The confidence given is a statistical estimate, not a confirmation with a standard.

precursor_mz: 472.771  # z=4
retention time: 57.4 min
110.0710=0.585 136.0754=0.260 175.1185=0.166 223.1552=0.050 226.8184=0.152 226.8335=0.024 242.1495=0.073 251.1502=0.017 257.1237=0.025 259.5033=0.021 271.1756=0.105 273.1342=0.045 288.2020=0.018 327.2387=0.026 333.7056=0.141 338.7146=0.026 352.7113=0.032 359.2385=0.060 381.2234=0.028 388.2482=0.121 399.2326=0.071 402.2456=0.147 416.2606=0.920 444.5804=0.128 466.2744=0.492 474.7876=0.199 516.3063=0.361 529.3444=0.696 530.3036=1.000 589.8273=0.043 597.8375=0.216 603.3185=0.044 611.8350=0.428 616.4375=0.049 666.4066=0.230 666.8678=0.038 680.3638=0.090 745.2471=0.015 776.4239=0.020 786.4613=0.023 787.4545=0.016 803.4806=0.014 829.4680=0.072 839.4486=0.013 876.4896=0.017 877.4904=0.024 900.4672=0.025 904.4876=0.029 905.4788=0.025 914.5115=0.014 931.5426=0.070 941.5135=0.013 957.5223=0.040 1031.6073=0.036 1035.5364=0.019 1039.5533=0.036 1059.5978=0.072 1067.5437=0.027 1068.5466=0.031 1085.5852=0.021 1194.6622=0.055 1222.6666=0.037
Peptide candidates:
1. [TMTpro]-RGWVQQYHIGALR (very high, 99%)
Modifications: a TMTpro tag on the N-terminus
Molecular formula: C80[13C]7H135N25[15N]2O20
Theoretical neutral mass: 1887.0552 Da
Matched intensity: 78%
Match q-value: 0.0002
Measured neutral mass: 1887.055 Da
Explained peaks: y1 (175.1185), y2 (288.2020), y3 (359.2385), y4 (416.2606), y5 (529.3444), y6 (666.4066), y6^2 (333.7056), y7 (829.4680), y8 (957.5223), y9 (1085.5852), b3^2 (352.7113), b4 (803.4806), b4^2 (402.2456), b5 (931.5426), b5^2 (466.2744), b6 (1059.5978), b6^2 (530.3036), b7 (1222.6666), b7^2 (611.8350), b8^2 (680.3638), y2-NH3 (271.1756), y4-NH3 (399.2326), y9-NH3 (1068.5466), b4-NH3 (786.4613), b5-NH3 (914.5115), b7-NH3^2 (603.3185), a6 (1031.6073), a7 (1194.6622), internal HI-CO (223.1552), internal IGA (242.1495), internal HI (251.1502), internal QQ (257.1237), Imm-H (110.0710), Imm-Y (136.0754)

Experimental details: Proteolysis was carried out with trypsin. Instrument used: Orbitrap Fusion Lumos.